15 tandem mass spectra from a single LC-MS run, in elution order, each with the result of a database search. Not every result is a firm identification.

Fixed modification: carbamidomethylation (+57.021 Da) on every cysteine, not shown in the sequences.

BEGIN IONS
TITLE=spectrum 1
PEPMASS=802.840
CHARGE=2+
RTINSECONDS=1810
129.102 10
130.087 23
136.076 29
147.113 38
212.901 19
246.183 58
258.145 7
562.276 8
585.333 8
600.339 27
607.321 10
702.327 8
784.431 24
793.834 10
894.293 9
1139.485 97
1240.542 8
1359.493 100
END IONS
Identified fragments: 147.113 (y1); 246.183 (y2); 562.276 (y6); 1139.485 (y11); 1240.542 (y12); 1359.493 (b14); 129.102 (y1-H2O); 130.087 (y1-NH3); 793.834 (precursor-H2O++); 136.076 (immonium Y)
Top candidate: GGSYTPDDVEGSGDVK with a sodium ion in place of a proton (+21.982 Da); the site is not settled
Reliability: uncertain

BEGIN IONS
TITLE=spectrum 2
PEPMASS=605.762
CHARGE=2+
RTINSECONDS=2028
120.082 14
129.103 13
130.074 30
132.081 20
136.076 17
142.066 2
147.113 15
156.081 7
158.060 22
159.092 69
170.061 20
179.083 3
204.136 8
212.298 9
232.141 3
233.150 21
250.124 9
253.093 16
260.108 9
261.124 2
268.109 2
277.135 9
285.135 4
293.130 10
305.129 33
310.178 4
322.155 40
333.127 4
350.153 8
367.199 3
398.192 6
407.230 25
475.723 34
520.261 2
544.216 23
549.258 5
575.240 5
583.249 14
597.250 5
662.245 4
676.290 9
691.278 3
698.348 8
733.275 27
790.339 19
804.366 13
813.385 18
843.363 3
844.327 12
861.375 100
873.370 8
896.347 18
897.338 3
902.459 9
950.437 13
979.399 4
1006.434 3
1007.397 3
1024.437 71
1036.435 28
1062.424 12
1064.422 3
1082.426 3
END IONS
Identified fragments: 147.113 (y1); 204.136 (y2); 367.199 (y3); 575.240 (y5); 676.290 (y6); 790.339 (y7); 861.375 (y8); 1024.437 (y9); 350.153 (b2); 844.327 (b7); 1007.397 (b8); 1064.422 (b9); 129.103 (y1-H2O); 843.363 (y8-H2O); 1006.434 (y9-H2O); 322.155 (a2); 979.399 (a8); 597.250 (precursor-NH3++); 136.076 (immonium Y); 159.092 (immonium W)
Top candidate: WYANTGEYGK plus a sodium ion in place of a proton (+21.982 Da), site not determined
Reliability: probable
From protein: Small ribosomal subunit protein uS3 (rpsC, Q57CR4); Species: Brucella abortus

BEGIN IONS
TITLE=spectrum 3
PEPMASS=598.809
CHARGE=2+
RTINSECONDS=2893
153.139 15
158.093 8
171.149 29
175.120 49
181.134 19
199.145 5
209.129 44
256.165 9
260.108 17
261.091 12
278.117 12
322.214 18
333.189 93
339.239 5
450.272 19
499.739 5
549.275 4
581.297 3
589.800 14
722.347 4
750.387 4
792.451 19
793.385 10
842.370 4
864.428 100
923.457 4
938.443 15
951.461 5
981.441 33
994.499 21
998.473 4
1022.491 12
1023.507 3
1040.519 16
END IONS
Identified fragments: 175.120 (y1); 333.189 (y3); 998.473 (y10); 499.739 (y10++); 549.275 (y11++); 199.145 (b2); 256.165 (b3); 864.428 (b9); 951.461 (b10); 1022.491 (b11); 158.093 (y1-NH3); 722.347 (y7-NH3); 793.385 (y8-NH3); 981.441 (y10-NH3); 181.134 (b2-H2O); 171.149 (a2); 994.499 (a11); 589.800 (precursor-H2O++); 260.108 (internal GMA)
Top candidate: VVGMAGVLDSAR with a sodium ion in place of a proton (+21.982 Da) (unlocalised)
Reliability: probable
From protein: Malate dehydrogenase (mdh, Q57AX1); Species: Brucella abortus

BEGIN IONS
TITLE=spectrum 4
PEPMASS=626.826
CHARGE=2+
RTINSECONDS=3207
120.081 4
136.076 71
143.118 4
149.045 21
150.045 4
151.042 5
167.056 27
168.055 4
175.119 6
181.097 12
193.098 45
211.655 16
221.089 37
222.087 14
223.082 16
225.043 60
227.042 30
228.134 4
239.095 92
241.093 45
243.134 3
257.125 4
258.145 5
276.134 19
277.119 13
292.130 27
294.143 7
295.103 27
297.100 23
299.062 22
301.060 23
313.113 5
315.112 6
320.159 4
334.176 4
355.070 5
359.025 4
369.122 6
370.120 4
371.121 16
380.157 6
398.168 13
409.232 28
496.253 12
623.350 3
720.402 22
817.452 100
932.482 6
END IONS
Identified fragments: 175.119 (y1); 623.350 (y5); 720.402 (y6); 817.452 (y7); 409.232 (y7++); 932.482 (y8); 221.089 (b2); 320.159 (b3); 193.098 (a2); 120.081 (immonium F); 136.076 (immonium Y)
Top candidate: GYVDPPTSIFR as its M+1 isotope
Reliability: secure
Monoisotopic mass: 1250.6295 Da; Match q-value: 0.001; From protein: AcrB/AcrD/AcrF multidrug efflux protein (BruAb2_0319, Q579D3); Species: Brucella abortus

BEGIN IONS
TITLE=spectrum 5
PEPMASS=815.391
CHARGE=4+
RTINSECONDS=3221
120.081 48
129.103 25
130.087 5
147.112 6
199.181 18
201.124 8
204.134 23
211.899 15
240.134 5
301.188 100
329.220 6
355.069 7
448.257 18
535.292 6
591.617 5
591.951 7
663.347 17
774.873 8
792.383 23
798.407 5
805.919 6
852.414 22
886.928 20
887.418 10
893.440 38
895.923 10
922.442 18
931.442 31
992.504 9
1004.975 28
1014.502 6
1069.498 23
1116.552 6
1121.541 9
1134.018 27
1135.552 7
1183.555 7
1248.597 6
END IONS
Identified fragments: 147.112 (y1); 204.134 (y2); 301.188 (y3); 448.257 (y4); 535.292 (y5); 663.347 (y6); 792.383 (y7); 893.440 (y8); 992.504 (y9); 1121.541 (y10); 201.124 (b2); 852.414 (b16++); 895.923 (b17++); 931.442 (b18++); 1004.975 (b19++); 1069.498 (b20++); 1134.018 (b21++); 1183.555 (b22++); 129.103 (y1-H2O); 130.087 (y1-NH3); 240.134 (b3-H2O); 886.928 (b17-H2O++); 887.418 (b17-NH3++); 922.442 (b18-H2O++); 120.081 (immonium F)
Top candidate: VTGVKPGFNHHEEN[Deamidated]GVSAFEEVTEQSFPGK
Reliability: favoured
Lower-ranked matches: VTGVKPGFN[Deamidated]HHEENGVSAFEEVTEQSFPGK, outside chance
The doubt is over which residue is modified.
From protein: Alkyl hydroperoxide reductase C (ahpC, Q578J3); Species: Brucella abortus

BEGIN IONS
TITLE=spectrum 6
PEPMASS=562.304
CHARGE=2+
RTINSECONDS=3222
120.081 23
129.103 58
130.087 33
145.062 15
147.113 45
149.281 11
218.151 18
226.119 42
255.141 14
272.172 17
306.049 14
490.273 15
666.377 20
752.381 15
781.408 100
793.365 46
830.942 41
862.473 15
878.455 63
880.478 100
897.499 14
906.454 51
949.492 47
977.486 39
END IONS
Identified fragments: 147.113 (y1); 218.151 (y2); 666.377 (y6); 781.408 (y7); 880.478 (y8); 490.273 (y9++); 145.062 (b2); 793.365 (b8); 906.454 (b9); 977.486 (b10); 129.103 (y1-H2O); 130.087 (y1-NH3); 862.473 (y8-H2O); 226.119 (b3-H2O); 878.455 (a9); 949.492 (a10)
Top candidate: GSVVDLEALAK with a sodium ion in place of a proton (+21.982 Da); the site is not settled
Reliability: probable
From protein: D-3-phosphoglycerate dehydrogenase (serA-2, Q577L4); Species: Brucella abortus

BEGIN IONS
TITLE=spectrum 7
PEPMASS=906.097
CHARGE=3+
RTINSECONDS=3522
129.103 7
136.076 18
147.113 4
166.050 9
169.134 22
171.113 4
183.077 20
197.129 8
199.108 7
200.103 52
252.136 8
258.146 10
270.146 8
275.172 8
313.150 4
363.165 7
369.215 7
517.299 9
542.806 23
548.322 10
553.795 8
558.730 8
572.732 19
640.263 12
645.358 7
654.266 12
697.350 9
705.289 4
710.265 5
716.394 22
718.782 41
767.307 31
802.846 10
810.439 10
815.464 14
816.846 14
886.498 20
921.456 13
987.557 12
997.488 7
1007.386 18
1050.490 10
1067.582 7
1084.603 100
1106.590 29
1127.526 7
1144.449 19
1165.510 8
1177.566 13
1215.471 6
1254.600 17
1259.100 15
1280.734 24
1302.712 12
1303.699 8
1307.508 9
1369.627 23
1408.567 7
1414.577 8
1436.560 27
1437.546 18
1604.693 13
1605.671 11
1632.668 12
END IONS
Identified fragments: 147.113 (y1); 275.172 (y2); 517.299 (y4); 645.358 (y5); 716.394 (y6); 815.464 (y7); 886.498 (y8); 987.557 (y9); 1084.603 (y10); 542.806 (y10++); 1280.734 (y12); 997.488 (y17++); 1177.566 (y20++); 1259.100 (y21++); 200.103 (b2); 363.165 (b3); 1007.386 (b8); 1144.449 (b9); 572.732 (b9++); 1307.508 (b10); 654.266 (b10++); 1436.560 (b11); 718.782 (b11++); 767.307 (b12++); 1632.668 (b13); 816.846 (b13++); 129.103 (y1-H2O); 258.146 (y2-NH3); 1067.582 (y10-NH3); 183.077 (b2-NH3); 710.265 (b11-NH3++); 1408.567 (a11); 1604.693 (a13); 169.134 (internal PV-CO); 171.113 (internal AV); 197.129 (internal PV); 199.108 (internal PT); 252.136 (internal PTA-H2O); 270.146 (internal PTA); 369.215 (internal VPTA); 136.076 (immonium Y)
Top candidate: AQYTMQFDHYEPVPTAVAQEIQK, carrying a sodium ion in place of a proton (+21.982 Da) at an undetermined site
Reliability: probable
From protein: Elongation factor G (fusA, Q57CQ5); Species: Brucella abortus

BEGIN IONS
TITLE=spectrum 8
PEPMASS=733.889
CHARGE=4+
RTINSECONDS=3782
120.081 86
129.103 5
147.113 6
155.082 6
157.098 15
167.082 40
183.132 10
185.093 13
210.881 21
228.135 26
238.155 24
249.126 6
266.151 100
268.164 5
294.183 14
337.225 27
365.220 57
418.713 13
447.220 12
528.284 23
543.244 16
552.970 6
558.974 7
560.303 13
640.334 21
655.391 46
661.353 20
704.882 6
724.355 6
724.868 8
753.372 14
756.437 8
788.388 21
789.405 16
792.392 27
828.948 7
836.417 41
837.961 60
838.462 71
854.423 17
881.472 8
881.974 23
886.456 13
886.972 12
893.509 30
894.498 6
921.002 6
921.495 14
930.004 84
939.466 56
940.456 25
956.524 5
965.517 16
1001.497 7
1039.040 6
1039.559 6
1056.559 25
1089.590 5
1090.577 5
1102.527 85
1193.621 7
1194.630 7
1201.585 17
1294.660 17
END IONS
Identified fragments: 655.391 (y7); 756.437 (y8); 893.509 (y9); 1056.559 (y10); 1193.621 (y11); 1294.660 (y12); 837.961 (y16++); 558.974 (y16+++); 881.472 (y17++); 930.004 (y18++); 965.517 (y19++); 1039.040 (y20++); 1089.590 (y21++); 1194.630 (y23++); 228.135 (b2); 543.244 (b5); 753.372 (b7); 854.423 (b8); 1001.497 (b9); 886.456 (b26+++); 828.948 (y16-H2O++); 921.002 (y18-H2O++); 921.495 (y18-NH3++); 956.524 (y19-H2O++); 836.417 (b8-H2O); 129.103 (internal GV-CO); 155.082 (internal PG); 157.098 (internal GV); 167.082 (internal PS-H2O); 185.093 (internal PS); 249.126 (internal TF); 268.164 (internal PGL); 120.081 (immonium F); 838.462 (y16++ M+1); 881.974 (y17++ M+1)
Top candidate: INAEDPLTFAPSPGLITHYHTPGGLGVR as its M+2 isotope
Reliability: secure
Monoisotopic mass: 2929.5086 Da; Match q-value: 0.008; From protein: Biotin carboxylase (accC, Q57DK3); Species: Brucella abortus

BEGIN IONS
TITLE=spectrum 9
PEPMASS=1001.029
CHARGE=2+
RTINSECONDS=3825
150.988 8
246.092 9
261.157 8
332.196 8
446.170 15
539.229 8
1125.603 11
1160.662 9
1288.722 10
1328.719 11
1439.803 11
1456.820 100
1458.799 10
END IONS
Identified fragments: 261.157 (y2); 332.196 (y3); 1160.662 (y11); 1288.722 (y13); 1456.820 (y15); 446.170 (b4); 1439.803 (y15-NH3); 246.092 (internal MN)
Top candidate: AEMNVPAGAIAPVVVLDANK with a sodium ion in place of a proton (+21.982 Da); the site is not settled
Reliability: uncertain

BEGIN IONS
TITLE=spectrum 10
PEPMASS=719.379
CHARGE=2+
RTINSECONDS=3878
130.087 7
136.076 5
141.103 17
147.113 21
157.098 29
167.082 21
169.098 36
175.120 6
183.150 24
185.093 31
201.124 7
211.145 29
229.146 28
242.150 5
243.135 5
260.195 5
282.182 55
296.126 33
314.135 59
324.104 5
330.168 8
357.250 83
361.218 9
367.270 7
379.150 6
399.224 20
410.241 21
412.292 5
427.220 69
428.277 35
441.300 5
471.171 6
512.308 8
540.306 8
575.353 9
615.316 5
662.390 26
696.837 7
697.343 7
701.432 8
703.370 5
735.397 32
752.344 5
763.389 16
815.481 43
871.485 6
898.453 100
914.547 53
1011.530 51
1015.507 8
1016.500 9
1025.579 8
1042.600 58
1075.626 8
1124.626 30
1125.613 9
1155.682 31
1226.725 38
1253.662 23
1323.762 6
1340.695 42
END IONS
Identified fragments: 147.113 (y1); 260.195 (y2); 357.250 (y3); 575.353 (y5); 735.397 (y6); 898.453 (y7); 1011.530 (y8); 1124.626 (y9); 1253.662 (y10); 1340.695 (y11); 185.093 (b2); 314.135 (b3); 427.220 (b4); 540.306 (b5); 703.370 (b6); 130.087 (y1-NH3); 167.082 (b2-H2O); 296.126 (b3-H2O); 157.098 (a2); 399.224 (a4); 512.308 (a5); 141.103 (internal AP-CO); 169.098 (internal AP); 183.150 (internal PL-CO); 211.145 (internal PL); 243.135 (internal EL); 282.182 (internal APL); 324.104 (internal YC); 330.168 (internal SEL); 471.171 (internal YCF); 136.076 (immonium Y)
Top candidate: PSELIYCFAPLK
Reliability: secure
Monoisotopic mass: 1436.7374 Da; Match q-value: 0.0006; From protein: Ribosomal RNA small subunit methyltransferase E (BruAb2_0470, Q578P2); Species: Brucella abortus

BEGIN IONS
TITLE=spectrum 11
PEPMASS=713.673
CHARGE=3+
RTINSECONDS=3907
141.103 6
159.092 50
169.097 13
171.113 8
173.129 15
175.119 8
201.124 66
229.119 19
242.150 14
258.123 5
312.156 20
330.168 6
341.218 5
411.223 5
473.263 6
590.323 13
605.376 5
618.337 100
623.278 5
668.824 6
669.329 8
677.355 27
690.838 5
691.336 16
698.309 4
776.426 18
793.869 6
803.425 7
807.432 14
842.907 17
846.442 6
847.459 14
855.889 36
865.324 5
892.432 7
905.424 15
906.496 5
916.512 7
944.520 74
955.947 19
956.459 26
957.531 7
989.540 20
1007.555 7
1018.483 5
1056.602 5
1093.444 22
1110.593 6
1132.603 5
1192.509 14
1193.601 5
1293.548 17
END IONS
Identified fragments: 175.119 (y1); 618.337 (y5); 846.442 (y7); 855.889 (y16++); 905.424 (y17++); 955.947 (y18++); 229.119 (b2); 330.168 (b3); 1293.548 (b13); 312.156 (b3-H2O); 411.223 (b4-H2O); 201.124 (a2)
Top candidate: DITVGEVDQAAGDLDPQFAR plus a sodium ion in place of a proton (+21.982 Da), site not determined
Reliability: uncertain

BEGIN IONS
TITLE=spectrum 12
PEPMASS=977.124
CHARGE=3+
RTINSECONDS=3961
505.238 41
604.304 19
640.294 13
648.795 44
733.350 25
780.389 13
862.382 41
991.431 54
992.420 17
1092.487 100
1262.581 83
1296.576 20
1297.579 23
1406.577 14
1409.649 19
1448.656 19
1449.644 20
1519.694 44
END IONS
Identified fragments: 505.238 (y4); 604.304 (y5); 733.350 (y6); 862.382 (y7); 991.431 (y8); 1092.487 (y9); 1262.581 (y11); 1448.656 (y13); 1519.694 (y14); 780.389 (b7); 1296.576 (b12); 648.795 (b12++); 1409.649 (b13); 1297.579 (b12 M+1)
Top candidate: GTAWNHIAMDQAIADAGLTEEEVSNER as its M+1 isotope
Reliability: probable
Monoisotopic mass: 2927.3356 Da; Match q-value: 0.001; From protein: 3-oxoacyl-[acyl-carrier-protein] synthase 1 (fabB, Q57A94); Species: Brucella abortus

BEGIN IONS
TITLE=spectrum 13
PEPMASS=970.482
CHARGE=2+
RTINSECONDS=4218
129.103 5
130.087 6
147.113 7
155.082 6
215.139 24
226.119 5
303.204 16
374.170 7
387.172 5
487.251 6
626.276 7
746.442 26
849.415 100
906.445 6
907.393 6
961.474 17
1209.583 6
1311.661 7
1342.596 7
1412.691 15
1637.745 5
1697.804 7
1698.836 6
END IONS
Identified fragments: 147.113 (y1); 303.204 (y3); 626.276 (y6); 1311.661 (y13); 849.415 (y17++); 1637.745 (b16); 129.103 (y1-H2O); 130.087 (y1-NH3); 215.139 (a2); 961.474 (precursor-H2O++); 155.082 (internal PG); 387.172 (internal PGMT)
Top candidate: ELPGMTTAMLVAVGEDGVK with a sodium ion in place of a proton (+21.982 Da); the site is not settled
Reliability: uncertain

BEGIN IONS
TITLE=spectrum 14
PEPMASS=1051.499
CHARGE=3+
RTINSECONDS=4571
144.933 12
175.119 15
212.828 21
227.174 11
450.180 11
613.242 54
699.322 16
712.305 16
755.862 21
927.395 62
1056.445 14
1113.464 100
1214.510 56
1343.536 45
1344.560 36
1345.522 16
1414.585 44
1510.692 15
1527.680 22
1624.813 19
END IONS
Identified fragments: 175.119 (y1); 450.180 (y3); 613.242 (y4); 712.305 (y5); 927.395 (y7); 1056.445 (y8); 1113.464 (y9); 1214.510 (y10); 1343.536 (y11); 1414.585 (y12); 1527.680 (y13); 699.322 (b14++); 1510.692 (b15); 755.862 (b15++); 227.174 (internal II)
Top candidate: ADTGPIGGDLSHEFIILAETGESQVYCDR as its M+2 isotope
Reliability: probable
Monoisotopic mass: 3149.4612 Da; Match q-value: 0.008; From protein: Proline--tRNA ligase (proS, Q57DT1); Species: Brucella abortus

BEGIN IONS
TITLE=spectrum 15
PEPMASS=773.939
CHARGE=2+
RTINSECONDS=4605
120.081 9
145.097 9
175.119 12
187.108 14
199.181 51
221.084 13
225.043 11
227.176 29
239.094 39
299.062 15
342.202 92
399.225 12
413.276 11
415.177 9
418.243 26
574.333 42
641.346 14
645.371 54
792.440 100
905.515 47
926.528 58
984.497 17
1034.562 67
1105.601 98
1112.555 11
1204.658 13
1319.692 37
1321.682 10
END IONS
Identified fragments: 175.119 (y1); 418.243 (y4); 574.333 (y6); 645.371 (y7); 792.440 (y8); 905.515 (y9); 1034.562 (y10); 1105.601 (y11); 1204.658 (y12); 1319.692 (y13); 227.176 (b2); 342.202 (b3); 641.346 (b6); 199.181 (a2); 187.108 (internal VS); 399.225 (internal LDVA); 120.081 (immonium F)
Top candidate: LLDVAEIFAGVGVSR as its M+1 isotope
Reliability: secure
Monoisotopic mass: 1544.8562 Da; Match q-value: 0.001; From protein: Type I restriction modification DNA specificity domain-containing protein (BruAb2_0392, Q578W3); Species: Brucella abortus

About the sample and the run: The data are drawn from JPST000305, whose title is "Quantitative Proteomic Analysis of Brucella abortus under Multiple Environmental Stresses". organism=Brucella abortus. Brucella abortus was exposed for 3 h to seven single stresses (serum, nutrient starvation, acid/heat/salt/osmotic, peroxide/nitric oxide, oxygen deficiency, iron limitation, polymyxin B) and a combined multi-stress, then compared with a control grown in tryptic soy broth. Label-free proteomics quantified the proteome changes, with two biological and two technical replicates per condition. Proteolysis: trypsin. Which instrument? Q Exactive.